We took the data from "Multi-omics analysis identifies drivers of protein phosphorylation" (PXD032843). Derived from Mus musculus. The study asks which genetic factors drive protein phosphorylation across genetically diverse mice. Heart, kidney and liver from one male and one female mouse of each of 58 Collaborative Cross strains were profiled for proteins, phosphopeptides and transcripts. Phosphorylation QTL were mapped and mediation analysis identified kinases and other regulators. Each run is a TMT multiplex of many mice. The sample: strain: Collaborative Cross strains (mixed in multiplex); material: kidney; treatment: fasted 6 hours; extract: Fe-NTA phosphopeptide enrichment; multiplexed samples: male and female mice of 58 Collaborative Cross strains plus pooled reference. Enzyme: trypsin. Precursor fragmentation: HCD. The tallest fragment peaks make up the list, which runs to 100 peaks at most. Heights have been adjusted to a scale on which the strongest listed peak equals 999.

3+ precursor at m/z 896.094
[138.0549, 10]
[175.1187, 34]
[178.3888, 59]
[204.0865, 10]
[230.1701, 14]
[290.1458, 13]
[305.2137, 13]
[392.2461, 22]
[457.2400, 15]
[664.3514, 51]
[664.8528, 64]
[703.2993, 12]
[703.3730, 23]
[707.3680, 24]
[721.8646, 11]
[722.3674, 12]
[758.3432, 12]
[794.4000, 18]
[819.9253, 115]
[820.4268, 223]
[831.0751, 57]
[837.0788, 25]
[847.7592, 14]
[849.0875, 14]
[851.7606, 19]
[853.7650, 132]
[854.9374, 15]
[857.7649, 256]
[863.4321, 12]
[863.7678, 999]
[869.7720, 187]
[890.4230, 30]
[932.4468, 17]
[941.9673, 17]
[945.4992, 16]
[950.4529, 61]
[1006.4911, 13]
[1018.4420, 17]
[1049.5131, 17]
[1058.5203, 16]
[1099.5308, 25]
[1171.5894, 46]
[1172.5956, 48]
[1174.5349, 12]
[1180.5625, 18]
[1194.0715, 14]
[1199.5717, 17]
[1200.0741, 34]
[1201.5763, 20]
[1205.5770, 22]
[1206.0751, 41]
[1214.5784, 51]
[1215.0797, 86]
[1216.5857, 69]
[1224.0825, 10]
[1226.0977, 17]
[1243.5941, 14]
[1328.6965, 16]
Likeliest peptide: [TMTpro]-SWESSS[Phospho]PVDRPELEAASPTTR
Confidence: 0.80
Other contenders: [TMTpro]-SWESS[Phospho]SPVDRPELEAASPTTR (prob. 0.20)
Interpreted peaks (first sequence): 820.4268: y_15²⁺ iso1, 819.9253: y_15²⁺, 664.8528: y_12²⁺ iso1, 950.4529: b_6-H3PO4, 664.3514: y_12²⁺, 1172.5956: y_11 iso1, 1171.5894: y_11, 175.1187: y_1, 890.4230: prec-NH3³⁺, 707.3680: b_3, 703.3730: y_7, 392.2461: b_1, 794.4000: b_4, 945.4992: y_9, 457.2400: y_4-NH3, 305.2137: whole tag, 722.3674: y_13²⁺ iso1, 758.3432: b_10²⁺, 863.4321: prec-H3PO4³⁺, 721.8646: y_13²⁺